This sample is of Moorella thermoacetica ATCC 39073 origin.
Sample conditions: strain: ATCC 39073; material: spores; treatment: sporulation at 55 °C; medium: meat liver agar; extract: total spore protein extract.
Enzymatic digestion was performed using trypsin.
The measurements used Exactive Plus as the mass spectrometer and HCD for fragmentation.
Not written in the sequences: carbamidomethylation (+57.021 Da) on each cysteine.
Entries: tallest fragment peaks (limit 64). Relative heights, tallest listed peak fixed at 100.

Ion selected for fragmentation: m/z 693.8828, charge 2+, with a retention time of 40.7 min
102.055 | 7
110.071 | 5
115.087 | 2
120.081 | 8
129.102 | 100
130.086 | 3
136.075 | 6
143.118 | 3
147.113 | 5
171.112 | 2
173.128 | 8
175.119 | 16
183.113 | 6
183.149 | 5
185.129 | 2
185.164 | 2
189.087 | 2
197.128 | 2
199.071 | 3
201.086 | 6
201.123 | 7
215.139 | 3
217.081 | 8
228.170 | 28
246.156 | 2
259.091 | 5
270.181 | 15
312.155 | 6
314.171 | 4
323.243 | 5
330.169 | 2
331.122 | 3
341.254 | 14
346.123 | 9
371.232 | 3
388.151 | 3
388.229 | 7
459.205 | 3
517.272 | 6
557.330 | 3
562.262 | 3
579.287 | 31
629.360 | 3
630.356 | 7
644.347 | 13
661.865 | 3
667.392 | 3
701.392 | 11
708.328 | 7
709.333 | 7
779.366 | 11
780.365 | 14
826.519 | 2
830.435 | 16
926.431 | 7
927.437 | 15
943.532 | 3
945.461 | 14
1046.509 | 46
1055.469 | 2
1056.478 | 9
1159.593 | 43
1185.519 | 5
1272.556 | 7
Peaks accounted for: 175.119 y(1) +R, 246.156 y(2) +A, 388.229 y(4) +AA, 517.272 y(5) +E, 630.356 y(6) +L, 701.392 y(7) +A, 830.435 y(8) +E, 945.461 y(9) +D, 1046.509 y(10) +T, 1159.593 y(11) +I, 644.347 y(12)²⁺ +K, 228.170 b(2) +VK, 341.254 b(3) +I, 557.330 b(5) +TD, 323.243 b(3)-H2O, 185.129 internal AL, 189.087 internal TD-CO, 197.128 internal IT-H2O, 199.071 internal TD-H2O, 201.086 internal EA, 215.139 internal IT, 217.081 internal TD, 314.171 internal EAL, 346.123 internal TDE, 102.055 Imm-E
Match: VKITDEALEAAAR
Conf.: very strong
Theoretical neutral mass: 1385.7514 Da | Mass error: -0.3 ppm | Intensity explained: 45% | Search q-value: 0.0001
Likely interfering peptide: ISEEFAEPGSYR, charge 2, m/z 692.82; its peaks: 201.123 b(2), 459.205 b(4), 579.287 y(5), 708.328 y(6), 779.366 y(7), 926.431 y(8)